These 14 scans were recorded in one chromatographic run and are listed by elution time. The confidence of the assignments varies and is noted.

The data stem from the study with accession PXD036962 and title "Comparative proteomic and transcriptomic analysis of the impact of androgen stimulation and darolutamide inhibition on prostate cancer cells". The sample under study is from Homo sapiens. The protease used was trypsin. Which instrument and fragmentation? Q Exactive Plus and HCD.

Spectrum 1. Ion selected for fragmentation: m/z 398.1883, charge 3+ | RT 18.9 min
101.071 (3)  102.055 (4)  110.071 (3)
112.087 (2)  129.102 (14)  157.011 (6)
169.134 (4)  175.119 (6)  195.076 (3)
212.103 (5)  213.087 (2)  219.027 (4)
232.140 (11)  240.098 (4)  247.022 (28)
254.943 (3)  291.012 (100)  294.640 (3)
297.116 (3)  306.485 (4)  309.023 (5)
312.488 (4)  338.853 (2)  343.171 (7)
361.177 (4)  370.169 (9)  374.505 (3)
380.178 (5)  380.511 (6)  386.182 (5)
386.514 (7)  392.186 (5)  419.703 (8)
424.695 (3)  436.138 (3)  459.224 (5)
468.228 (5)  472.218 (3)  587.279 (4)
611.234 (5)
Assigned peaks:
- 175.119: y1
- 232.140: y2
- 361.177: y3
- 587.279: y5
- 343.171: y3-H2O
- 472.218: y4-H2O
- 392.186: precursor-H2O+++
- 102.055: Imm-E
- 112.087: Imm-R-NH3
Candidates: {"VAFC(+57.02)GAPEEGR": 0.90}
Bond coverage: 4 of 10
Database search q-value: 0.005
Source protein: Aldehyde dehydrogenase family 16 member A1 (ALDH16A1, Q8IZ83)
Measured neutral mass: 1191.543 Da

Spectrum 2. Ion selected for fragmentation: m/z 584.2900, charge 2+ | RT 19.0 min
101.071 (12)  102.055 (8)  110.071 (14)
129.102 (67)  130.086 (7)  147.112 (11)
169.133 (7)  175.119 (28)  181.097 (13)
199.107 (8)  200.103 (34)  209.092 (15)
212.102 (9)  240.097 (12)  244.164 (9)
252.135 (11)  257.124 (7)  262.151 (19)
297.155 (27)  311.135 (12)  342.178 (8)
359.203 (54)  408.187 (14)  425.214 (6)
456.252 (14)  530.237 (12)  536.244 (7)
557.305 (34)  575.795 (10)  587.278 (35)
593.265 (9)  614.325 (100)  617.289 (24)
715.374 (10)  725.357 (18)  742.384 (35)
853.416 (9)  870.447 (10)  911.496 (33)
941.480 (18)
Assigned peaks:
- 175.119: y1
- 262.151: y2
- 359.203: y3
- 557.305: y5
- 614.325: y6
- 742.384: y7
- 870.447: y8
- 941.480: y9
- 342.178: y3-NH3
- 725.357: y7-NH3
- 853.416: y8-NH3
- 209.092: b2-H2O
- 408.187: b4-H2O
- 536.244: b5-H2O
- 593.265: b6-H2O
- 102.055: a1
- 199.107: a2
- 200.103: int(AQ)
- 257.124: int(QQ)
- 297.155: int(PAQ)
- 425.214: int(PAQQ)
- 101.071: Imm-Q
Candidates: {"EPAQQGPTPSR": 0.99}
Bond coverage: 8 of 10
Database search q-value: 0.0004
Source protein: Rho guanine nucleotide exchange factor 11 (ARHGEF11, O15085)
Measured neutral mass: 1166.565 Da

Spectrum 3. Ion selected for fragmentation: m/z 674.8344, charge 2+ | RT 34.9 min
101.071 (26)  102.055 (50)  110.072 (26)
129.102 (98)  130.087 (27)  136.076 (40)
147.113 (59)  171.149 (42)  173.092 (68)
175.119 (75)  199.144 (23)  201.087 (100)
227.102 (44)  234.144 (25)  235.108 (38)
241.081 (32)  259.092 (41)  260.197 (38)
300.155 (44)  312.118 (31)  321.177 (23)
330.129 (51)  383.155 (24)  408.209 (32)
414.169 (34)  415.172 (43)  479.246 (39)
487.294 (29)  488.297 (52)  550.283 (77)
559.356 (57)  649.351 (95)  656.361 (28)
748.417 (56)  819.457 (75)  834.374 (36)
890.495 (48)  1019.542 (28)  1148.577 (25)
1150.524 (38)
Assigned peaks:
- 147.113: y1
- 234.144: y2
- 321.177: y3
- 408.209: y4
- 479.246: y5
- 550.283: y6
- 649.351: y7
- 748.417: y8
- 819.457: y9
- 890.495: y10
- 1019.542: y11
- 1148.577: y12
- 201.087: b2
- 330.129: b3
- 129.102: y1-H2O
- 130.087: y1-NH3
- 312.118: b3-H2O
- 173.092: a2
- 171.149: int(VV-CO)
- 199.144: int(VV)
- 241.081: int(EE-H2O)
- 259.092: int(EE)
- 102.055: Imm-E
Candidates: {"AEEEAAVVAASSSK": 0.99}
Bond coverage: 12 of 13
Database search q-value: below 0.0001
Source protein: Trinucleotide repeat-containing gene 18 protein (TNRC18, O15417)
Measured neutral mass: 1347.654 Da

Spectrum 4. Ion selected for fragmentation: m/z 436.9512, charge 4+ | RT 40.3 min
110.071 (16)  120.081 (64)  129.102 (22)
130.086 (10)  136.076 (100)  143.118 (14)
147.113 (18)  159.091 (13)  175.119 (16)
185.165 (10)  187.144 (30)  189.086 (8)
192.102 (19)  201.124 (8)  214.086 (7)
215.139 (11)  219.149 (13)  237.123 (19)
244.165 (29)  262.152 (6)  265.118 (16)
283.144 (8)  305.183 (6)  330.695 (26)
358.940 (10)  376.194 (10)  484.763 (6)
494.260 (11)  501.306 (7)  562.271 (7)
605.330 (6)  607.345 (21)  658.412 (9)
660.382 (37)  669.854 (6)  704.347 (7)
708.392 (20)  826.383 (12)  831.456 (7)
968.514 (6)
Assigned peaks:
- 175.119: y1
- 262.152: y2
- 376.194: y3
- 562.271: y4
- 110.071: Imm-H
- 120.081: Imm-F
- 159.091: Imm-W
Candidates: {"FMNLANHHAM(+15.99)WNSR": 0.75, "FM(+15.99)NLANHHAMWNSR": 0.15}
Too few site-determining ions to place the modification firmly.
Source protein: Proteasome adapter and scaffold protein ECM29 (ECPAS, Q5VYK3)
Measured neutral mass: 1743.776 Da
Probably mixed in: VFYELQHSDKPVGTK, charge 4, m/z 437.73; its peaks: y1 147.113, y3 305.183, y5 501.306, y8 831.456, y9 968.514

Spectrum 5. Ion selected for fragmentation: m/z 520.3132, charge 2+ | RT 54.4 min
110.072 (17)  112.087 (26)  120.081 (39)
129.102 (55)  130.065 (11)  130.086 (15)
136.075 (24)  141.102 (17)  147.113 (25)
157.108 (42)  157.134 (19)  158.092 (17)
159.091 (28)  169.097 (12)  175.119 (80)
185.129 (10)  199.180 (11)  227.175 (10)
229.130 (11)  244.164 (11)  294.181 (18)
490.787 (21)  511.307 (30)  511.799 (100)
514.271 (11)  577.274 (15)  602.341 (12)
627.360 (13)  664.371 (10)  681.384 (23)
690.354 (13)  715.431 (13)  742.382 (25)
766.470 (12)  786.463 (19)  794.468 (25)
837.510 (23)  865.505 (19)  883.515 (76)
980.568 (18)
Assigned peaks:
- 175.119: y1
- 602.341: y5
- 715.431: y6
- 786.463: y7
- 883.515: y8
- 681.384: b6
- 794.468: b7
- 865.505: b8
- 157.108: y1-H2O
- 158.092: y1-NH3
- 229.130: y2-NH3
- 766.470: a7
- 837.510: a8
- 511.307: precursor-H2O++
- 511.799: precursor-NH3++
- 141.102: int(PA-CO)
- 157.134: int(AL-CO)
- 169.097: int(PA)
- 185.129: int(AL)
- 112.087: Imm-R-NH3
- 159.091: Imm-W
Candidates: {"RPALGWLAR": 0.99}
Bond coverage: 7 of 8
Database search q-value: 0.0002
Source protein: Zinc finger protein-like 1 (ZFPL1, O95159)
Measured neutral mass: 1038.612 Da

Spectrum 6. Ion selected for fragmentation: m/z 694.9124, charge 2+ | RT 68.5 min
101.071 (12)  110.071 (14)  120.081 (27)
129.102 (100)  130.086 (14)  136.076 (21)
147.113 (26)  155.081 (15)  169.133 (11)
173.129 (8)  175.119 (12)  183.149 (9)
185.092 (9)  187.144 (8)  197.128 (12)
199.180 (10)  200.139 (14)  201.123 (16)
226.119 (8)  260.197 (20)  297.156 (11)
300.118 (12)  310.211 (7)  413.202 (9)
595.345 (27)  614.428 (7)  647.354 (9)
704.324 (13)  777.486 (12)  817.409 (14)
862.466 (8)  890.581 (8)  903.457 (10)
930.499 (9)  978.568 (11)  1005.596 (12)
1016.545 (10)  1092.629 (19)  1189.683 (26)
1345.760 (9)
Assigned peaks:
- 147.113: y1
- 260.197: y2
- 614.428: y5
- 777.486: y6
- 1005.596: y8
- 1092.629: y9
- 1189.683: y10
- 595.345: y10++
- 200.139: b2
- 903.457: b8
- 1016.545: b9
- 129.102: y1-H2O
- 130.086: y1-NH3
- 300.118: int(PSD)
- 413.202: int(PSDL)
- 704.324: int(PSDLYQ)
- 101.071: Imm-Q
- 136.076: Imm-Y
Candidates: {"KAPSDLYQIILK": 0.99}
Bond coverage: 9 of 11
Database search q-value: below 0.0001
Source protein: Calpain-1 catalytic subunit (CAPN1, P07384)
Measured neutral mass: 1387.810 Da

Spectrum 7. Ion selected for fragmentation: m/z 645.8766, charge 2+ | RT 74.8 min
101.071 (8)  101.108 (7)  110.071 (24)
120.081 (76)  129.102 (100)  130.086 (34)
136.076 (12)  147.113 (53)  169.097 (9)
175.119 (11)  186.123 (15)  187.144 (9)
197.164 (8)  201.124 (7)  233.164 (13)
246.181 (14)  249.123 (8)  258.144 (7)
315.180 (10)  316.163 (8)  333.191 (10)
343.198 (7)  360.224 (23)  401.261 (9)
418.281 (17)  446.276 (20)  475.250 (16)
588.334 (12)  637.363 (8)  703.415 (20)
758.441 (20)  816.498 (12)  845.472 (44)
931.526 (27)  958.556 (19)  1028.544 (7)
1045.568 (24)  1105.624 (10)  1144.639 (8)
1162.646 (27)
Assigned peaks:
- 147.113: y1
- 246.181: y2
- 360.224: y3
- 475.250: y4
- 588.334: y5
- 758.441: y7
- 845.472: y8
- 958.556: y9
- 1105.624: y10
- 1162.646: y11
- 186.123: b2
- 333.191: b3
- 446.276: b4
- 703.415: b7
- 816.498: b8
- 931.526: b9
- 1045.568: b10
- 1144.639: b11
- 129.102: y1-H2O
- 130.086: y1-NH3
- 343.198: y3-NH3
- 169.097: b2-NH3
- 315.180: b3-H2O
- 316.163: b3-NH3
- 1028.544: b10-NH3
- 101.108: a1
- 418.281: a4
- 637.363: precursor-NH3++
- 201.124: int(LS)
- 258.144: int(LSG)
- 120.081: Imm-F
Candidates: {"KGFLSGLLDNVK": 0.99}
Bond coverage: 10 of 11
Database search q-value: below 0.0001
Source protein: Mitochondrial import inner membrane translocase subunit TIM44 (TIMM44, O43615)
Measured neutral mass: 1289.739 Da

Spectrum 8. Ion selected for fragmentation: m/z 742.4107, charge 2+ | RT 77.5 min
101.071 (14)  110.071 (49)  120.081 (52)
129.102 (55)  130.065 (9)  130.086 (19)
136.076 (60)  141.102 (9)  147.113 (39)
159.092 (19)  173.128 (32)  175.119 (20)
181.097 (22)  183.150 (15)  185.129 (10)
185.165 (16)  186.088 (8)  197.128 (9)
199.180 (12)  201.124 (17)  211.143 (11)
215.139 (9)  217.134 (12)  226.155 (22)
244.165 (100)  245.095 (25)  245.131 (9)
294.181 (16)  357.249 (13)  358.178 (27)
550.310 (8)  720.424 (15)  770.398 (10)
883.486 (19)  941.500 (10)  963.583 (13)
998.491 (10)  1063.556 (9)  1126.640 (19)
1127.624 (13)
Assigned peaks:
- 147.113: y1
- 244.165: y2
- 357.249: y3
- 963.583: y8
- 1126.640: y9
- 245.095: b2
- 358.178: b3
- 129.102: y1-H2O
- 130.086: y1-NH3
- 226.155: y2-H2O
- 181.097: b2-CH4SO
- 294.181: b3-CH4SO
- 183.150: int(PL-CO)
- 211.143: int(PL)
- 550.310: int(LHLW)
- 110.071: Imm-H
- 136.076: Imm-Y
- 159.092: Imm-W
Candidates: {"M(+15.99)PLYGLHLWLPK": 0.99}
Bond coverage: 6 of 11
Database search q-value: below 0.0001
Source protein: NADH-ubiquinone oxidoreductase chain 4 (MT-ND4, P03905)
Measured neutral mass: 1482.807 Da

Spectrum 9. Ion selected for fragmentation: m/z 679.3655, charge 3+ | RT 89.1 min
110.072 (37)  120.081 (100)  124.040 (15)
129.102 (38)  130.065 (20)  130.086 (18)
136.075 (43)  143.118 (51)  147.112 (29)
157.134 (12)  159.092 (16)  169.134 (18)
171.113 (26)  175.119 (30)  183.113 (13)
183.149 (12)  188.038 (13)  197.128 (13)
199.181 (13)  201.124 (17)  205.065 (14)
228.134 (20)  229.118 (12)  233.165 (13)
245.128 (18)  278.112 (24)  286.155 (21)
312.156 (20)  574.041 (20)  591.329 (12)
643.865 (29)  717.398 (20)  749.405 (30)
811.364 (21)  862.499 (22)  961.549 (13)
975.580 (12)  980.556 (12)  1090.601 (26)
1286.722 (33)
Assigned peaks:
- 147.112: y1
- 749.405: y5
- 862.499: y6
- 975.580: y7
- 1090.601: y8
- 1286.722: y10
- 643.865: y10++
- 717.398: y11++
- 171.113: b2
- 228.134: b3
- 129.102: y1-H2O
- 130.086: y1-NH3
- 143.118: a2
- 169.134: int(PV-CO)
- 197.128: int(PV)
- 201.124: int(EV-CO)
- 205.065: int(GM(+15.99))
- 229.118: int(EV)
- 245.128: int(FP)
- 312.156: int(PVD)
- 120.081: Imm-F
- 136.075: Imm-Y
- 159.092: Imm-W
Candidates: {"GLGM(+15.99)EVFPVDLIYRPWK": 0.99}
Bond coverage: 9 of 16
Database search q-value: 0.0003
Source protein: CCR4-NOT transcription complex subunit 1 (CNOT1, A5YKK6)
Measured neutral mass: 2035.075 Da

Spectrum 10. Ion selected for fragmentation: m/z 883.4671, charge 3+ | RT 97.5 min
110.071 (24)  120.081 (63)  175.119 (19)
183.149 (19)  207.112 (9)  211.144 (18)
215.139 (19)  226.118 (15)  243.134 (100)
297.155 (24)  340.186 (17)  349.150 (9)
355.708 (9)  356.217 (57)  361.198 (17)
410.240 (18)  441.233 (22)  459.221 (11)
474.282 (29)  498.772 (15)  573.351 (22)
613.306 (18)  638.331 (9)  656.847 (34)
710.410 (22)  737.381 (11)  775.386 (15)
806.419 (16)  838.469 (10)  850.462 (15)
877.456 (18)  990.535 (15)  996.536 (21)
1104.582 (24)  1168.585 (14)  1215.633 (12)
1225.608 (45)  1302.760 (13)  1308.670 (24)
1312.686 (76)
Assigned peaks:
- 638.331: y5
- 775.386: y6
- 1215.633: y10
- 1312.686: y11
- 656.847: y11++
- 243.134: b2
- 356.217: b3
- 215.139: a2
- 183.149: int(PL-CO)
- 211.144: int(PL)
- 226.118: int(PQ)
- 297.155: int(PQA)
- 340.186: int(PLE)
- 410.240: int(PQAL)
- 441.233: int(PLET)
- 110.071: Imm-H
- 120.081: Imm-F
Candidates: {"LELMPLETPQALPPMLVHGTFWK": 0.90}
Bond coverage: 6 of 22
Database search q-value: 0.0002
Source protein: tRNA 2'-phosphotransferase 1 (TRPT1, Q86TN4)
Measured neutral mass: 2647.379 Da

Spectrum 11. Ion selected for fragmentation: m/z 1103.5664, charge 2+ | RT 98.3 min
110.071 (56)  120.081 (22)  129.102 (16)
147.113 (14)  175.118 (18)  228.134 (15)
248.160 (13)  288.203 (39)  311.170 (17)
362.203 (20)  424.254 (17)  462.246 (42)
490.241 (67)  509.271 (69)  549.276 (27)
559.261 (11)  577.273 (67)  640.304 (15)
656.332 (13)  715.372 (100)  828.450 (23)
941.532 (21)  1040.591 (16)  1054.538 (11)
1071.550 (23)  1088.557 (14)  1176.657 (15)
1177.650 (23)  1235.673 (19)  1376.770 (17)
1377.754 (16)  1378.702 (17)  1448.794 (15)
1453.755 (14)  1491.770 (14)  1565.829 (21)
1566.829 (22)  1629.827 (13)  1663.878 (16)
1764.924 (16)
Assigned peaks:
- 147.113: y1
- 248.160: y2
- 362.203: y3
- 509.271: y4
- 656.332: y5
- 490.241: b5
- 577.273: b6
- 129.102: y1-H2O
- 559.261: b6-H2O
- 1071.550: b11-NH3
- 462.246: a5
- 549.276: a6
- 110.071: Imm-H
- 120.081: Imm-F
Candidates: {"(-17.03)-QLGAHSPSTLLTTLM(+15.99)FFNTK": 0.90}
Bond coverage: 7 of 19
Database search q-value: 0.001
Source protein: Transcriptional regulator QRICH1 (QRICH1, Q2TAL8)
Measured neutral mass: 2205.118 Da

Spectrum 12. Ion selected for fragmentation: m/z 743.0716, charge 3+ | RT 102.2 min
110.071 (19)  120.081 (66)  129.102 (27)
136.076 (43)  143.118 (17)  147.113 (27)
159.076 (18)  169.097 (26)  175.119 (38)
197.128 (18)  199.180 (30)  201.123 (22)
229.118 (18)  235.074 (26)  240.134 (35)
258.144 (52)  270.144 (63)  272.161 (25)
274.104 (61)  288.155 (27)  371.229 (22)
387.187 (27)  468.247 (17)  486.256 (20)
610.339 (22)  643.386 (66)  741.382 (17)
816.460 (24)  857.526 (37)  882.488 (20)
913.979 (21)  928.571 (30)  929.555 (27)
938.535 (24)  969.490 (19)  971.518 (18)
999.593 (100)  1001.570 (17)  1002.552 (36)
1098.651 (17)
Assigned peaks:
- 147.113: y1
- 913.979: y17++
- 288.155: b3
- 129.102: y1-H2O
- 270.144: b3-H2O
- 110.071: Imm-H
Candidates: {"SSLLSALLAEM(+15.99)DKVEGHVAIK": 0.60}
Measured neutral mass: 2226.193 Da

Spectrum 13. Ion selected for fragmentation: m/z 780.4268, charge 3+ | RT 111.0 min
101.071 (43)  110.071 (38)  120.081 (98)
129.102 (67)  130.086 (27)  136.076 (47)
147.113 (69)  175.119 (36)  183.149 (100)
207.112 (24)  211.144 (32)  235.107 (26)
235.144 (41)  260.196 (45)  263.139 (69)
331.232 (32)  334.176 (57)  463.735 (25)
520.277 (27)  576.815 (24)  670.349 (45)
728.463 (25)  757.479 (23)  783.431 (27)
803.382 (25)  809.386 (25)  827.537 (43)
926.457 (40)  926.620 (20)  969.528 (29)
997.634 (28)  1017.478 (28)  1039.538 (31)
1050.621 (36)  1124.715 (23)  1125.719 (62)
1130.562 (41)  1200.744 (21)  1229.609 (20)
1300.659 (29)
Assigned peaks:
- 147.113: y1
- 670.349: y6
- 783.431: y7
- 969.528: y9
- 926.457: b9
- 1039.538: b10
- 129.102: y1-H2O
- 130.086: y1-NH3
- 809.386: b8-H2O
- 334.176: int(FSV)
- 110.071: Imm-H
- 120.081: Imm-F
Candidates: {"TPM(+15.99)PPISSVLLAFSVLGELHSK": 0.90}
Bond coverage: 6 of 21
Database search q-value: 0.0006
Source protein: Centromere/kinetochore protein zw10 homolog (ZW10, O43264)
Measured neutral mass: 2338.259 Da

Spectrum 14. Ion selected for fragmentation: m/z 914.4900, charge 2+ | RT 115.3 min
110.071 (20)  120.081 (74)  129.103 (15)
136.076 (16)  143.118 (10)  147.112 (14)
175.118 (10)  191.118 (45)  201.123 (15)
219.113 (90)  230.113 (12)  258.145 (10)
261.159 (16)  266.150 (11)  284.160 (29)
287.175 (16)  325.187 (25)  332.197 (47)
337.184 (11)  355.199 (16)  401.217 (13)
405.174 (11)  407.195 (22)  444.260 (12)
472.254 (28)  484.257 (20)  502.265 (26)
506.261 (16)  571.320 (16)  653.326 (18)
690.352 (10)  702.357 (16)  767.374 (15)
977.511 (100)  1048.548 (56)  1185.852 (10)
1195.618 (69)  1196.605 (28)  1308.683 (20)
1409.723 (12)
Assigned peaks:
- 147.112: y1
- 407.195: y3
- 506.261: y4
- 653.326: y5
- 767.374: y6
- 977.511: y8
- 1048.548: y9
- 1195.618: y10
- 219.113: b2
- 332.197: b3
- 129.103: y1-H2O
- 258.145: y2-H2O
- 401.217: b4-H2O
- 502.265: b5-H2O
- 191.118: a2
- 201.123: int(LS)
- 261.159: int(FL)
- 325.187: int(PLN)
- 472.254: int(PLNF)
- 571.320: int(PLNFV)
- 120.081: Imm-F
Candidates: {"AFLSTLFAPLNFVMEK": 0.99}
Bond coverage: 10 of 15
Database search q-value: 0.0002
Measured neutral mass: 1826.965 Da